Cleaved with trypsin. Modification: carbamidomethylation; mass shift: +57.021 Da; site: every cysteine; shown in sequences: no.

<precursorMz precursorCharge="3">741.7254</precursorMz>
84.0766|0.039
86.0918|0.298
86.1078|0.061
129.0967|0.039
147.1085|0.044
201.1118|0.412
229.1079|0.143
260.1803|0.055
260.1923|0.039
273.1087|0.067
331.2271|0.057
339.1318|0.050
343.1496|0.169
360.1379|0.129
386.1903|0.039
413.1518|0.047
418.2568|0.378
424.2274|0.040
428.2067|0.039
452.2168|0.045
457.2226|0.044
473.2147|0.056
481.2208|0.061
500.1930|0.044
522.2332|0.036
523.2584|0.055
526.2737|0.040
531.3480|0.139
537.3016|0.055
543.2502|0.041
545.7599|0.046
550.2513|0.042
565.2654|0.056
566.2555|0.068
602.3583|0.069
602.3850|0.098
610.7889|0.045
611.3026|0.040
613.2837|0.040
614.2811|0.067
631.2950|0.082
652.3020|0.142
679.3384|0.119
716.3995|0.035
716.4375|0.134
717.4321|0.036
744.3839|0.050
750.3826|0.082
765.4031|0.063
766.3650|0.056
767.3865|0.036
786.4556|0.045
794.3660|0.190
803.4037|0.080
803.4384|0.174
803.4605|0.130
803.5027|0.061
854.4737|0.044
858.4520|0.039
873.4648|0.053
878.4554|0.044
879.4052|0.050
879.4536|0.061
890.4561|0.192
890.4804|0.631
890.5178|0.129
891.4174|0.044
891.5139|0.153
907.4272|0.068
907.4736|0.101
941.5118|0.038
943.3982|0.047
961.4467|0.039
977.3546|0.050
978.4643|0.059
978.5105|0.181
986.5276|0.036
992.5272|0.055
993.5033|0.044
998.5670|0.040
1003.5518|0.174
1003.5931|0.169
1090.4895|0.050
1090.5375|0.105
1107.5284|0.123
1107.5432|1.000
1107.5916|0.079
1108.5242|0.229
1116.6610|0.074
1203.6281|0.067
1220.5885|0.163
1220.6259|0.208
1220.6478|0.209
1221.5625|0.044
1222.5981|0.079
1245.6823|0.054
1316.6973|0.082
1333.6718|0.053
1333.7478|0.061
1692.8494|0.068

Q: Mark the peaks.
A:
y2 +LK	260.1923
y5 +ISA	531.3480
y6 +A	602.3850
y7 +N	716.4375
y8 +S	803.4605
y9 +S	890.4804
y10 +L	1003.5931
y11 +I	1116.6610
y12 +E	1245.6823
b7	794.3660
b8 +I	907.4736
b9 +A	978.5105
b10 +E	1107.5432
b11 +I	1220.6259
b16	1692.8494
y9-NH3	873.4648
b10-NH3	1090.5375
b10-NH3^2	545.7599
b12-NH3	1316.6973

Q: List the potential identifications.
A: DLNLSNHIAEILSSNAISALK
Match confidence: high, 99%
Other contenders: none in contention

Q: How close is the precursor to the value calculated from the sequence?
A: The theoretical value, m/z 741.7375, yields a relative error of -16.3 ppm.

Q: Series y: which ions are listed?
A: y2, y5, y6, y7, y8, y9, y10, y11 and y12.

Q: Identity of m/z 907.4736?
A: The peak at m/z 907.4736 belongs to b8, i.e. the first 8 residues (DLNLSNHI), charge 1+.